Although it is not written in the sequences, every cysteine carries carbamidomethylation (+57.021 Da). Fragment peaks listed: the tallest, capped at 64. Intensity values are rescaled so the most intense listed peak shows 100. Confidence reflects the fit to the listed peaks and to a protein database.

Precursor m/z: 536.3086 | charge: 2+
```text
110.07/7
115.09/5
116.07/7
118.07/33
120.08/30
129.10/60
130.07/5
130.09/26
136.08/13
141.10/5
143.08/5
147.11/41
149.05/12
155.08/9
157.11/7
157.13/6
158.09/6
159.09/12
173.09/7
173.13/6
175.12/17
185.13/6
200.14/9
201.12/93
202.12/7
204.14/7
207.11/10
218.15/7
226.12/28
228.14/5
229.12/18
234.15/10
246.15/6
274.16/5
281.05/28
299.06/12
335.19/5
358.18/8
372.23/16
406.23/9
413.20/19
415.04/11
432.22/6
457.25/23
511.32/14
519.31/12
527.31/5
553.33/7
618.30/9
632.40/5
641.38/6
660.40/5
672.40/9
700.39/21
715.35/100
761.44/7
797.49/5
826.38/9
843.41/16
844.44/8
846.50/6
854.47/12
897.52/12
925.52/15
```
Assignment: RPLWFPGAK (confidence 98%)
Modifications: none
Theoretical neutral mass: 1070.6025 Da
Share of listed intensity explained: 40%
Bonds covered: 4 of 8
Residues the ladder does not order: R1-W4, P6-G7
Assigned peaks: 147.11 -> y(1) | 218.15 -> y(2) | 372.23 -> y(4) | 553.33 -> b(4) | 700.39 -> b(5) | 854.47 -> b(7) | 129.10 -> y(1)-H2O | 130.09 -> y(1)-NH3 | 200.14 -> y(2)-H2O | 201.12 -> y(2)-NH3 | 672.40 -> a(5) | 527.31 -> precursor-H2O++ | 226.12 -> internal-PGA | 120.08 -> immonium F | 159.09 -> immonium W

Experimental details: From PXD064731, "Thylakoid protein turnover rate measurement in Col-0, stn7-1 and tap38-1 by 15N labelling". Taxon: Arabidopsis thaliana. The study asks how state transitions affect thylakoid protein turnover in Arabidopsis. In vivo 15N labelling was used to measure turnover rates in wild type Col-0 and in stn7-1 and tap38-1 knockout mutants, which are locked in State I and State II respectively. Only two wild-type runs, at labelling time points T0 and T1, are present here. The sample: strain: Col-0; genotype: wild type; treatment: 15N metabolic labelling. Proteins were subjected to digestion with trypsin. For these measurements the instrument was Orbitrap Exploris 240 and fragmentation was done by HCD.